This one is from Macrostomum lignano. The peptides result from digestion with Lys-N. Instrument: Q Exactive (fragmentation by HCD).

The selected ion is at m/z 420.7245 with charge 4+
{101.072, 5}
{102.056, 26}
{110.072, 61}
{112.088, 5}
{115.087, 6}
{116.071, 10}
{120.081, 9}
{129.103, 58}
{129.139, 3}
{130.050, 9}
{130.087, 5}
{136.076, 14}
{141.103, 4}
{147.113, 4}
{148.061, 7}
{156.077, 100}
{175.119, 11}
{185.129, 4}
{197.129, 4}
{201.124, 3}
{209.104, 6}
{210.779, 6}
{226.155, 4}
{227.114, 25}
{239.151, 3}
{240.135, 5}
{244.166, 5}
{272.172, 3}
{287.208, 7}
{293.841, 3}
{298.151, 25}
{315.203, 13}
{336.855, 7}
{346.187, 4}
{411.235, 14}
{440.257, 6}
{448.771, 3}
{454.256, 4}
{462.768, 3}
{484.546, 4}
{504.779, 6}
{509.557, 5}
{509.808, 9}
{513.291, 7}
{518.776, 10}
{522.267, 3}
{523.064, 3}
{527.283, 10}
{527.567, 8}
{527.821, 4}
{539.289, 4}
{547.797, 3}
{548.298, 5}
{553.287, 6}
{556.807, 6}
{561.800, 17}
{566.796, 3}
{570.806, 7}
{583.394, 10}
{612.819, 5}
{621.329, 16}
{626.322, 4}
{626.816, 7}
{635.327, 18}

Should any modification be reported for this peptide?
No, nothing to report.

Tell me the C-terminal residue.
Histidine (H)

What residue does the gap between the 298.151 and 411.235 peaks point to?
The gap comes to 113.084. The residue that fits is leucine or isoleucine (L/I), residue mass 113.084.

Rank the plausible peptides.
KQRHRAFESELAAH (very strong, 99%)

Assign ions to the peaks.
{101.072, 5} [imm(Q)]
{102.056, 26} [imm(E)]
{110.072, 61} [imm(H)]
{112.088, 5} [imm(R-NH3)]
{115.087, 6} [unknown]
{116.071, 10} [unknown]
{120.081, 9} [imm(F)]
{129.103, 58} [unknown]
{129.139, 3} [unknown]
{130.050, 9} [unknown]
{130.087, 5} [unknown]
{136.076, 14} [unknown]
{141.103, 4} [unknown]
{147.113, 4} [unknown]
{148.061, 7} [unknown]
{156.077, 100} [y(1)]
{175.119, 11} [unknown]
{185.129, 4} [int(LA)]
{197.129, 4} [unknown]
{201.124, 3} [unknown]
{209.104, 6} [y(2)-H2O]
{210.779, 6} [unknown]
{226.155, 4} [unknown]
{227.114, 25} [y(2)]
{239.151, 3} [b(2)-H2O]
{240.135, 5} [b(2)-NH3]
{244.166, 5} [unknown]
{272.172, 3} [unknown]
{287.208, 7} [unknown]
{293.841, 3} [unknown]
{298.151, 25} [y(3)]
{315.203, 13} [unknown]
{336.855, 7} [unknown]
{346.187, 4} [unknown]
{411.235, 14} [y(4)]
{440.257, 6} [unknown]
{448.771, 3} [unknown]
{454.256, 4} [b(7)-NH3 2+]
{462.768, 3} [b(7) 2+]
{484.546, 4} [unknown]
{504.779, 6} [unknown]
{509.557, 5} [unknown]
{509.808, 9} [unknown]
{513.291, 7} [unknown]
{518.776, 10} [b(8)-NH3 2+]
{522.267, 3} [y(5)-H2O]
{523.064, 3} [unknown]
{527.283, 10} [unknown]
{527.567, 8} [unknown]
{527.821, 4} [unknown]
{539.289, 4} [unknown]
{547.797, 3} [unknown]
{548.298, 5} [unknown]
{553.287, 6} [unknown]
{556.807, 6} [unknown]
{561.800, 17} [b(9)-H2O 2+]
{566.796, 3} [unknown]
{570.806, 7} [b(9) 2+]
{583.394, 10} [unknown]
{612.819, 5} [unknown]
{621.329, 16} [unknown]
{626.322, 4} [b(10)-H2O 2+]
{626.816, 7} [b(10)-NH3 2+]
{635.327, 18} [b(10) 2+]

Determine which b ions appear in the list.
b7, b9 and b10.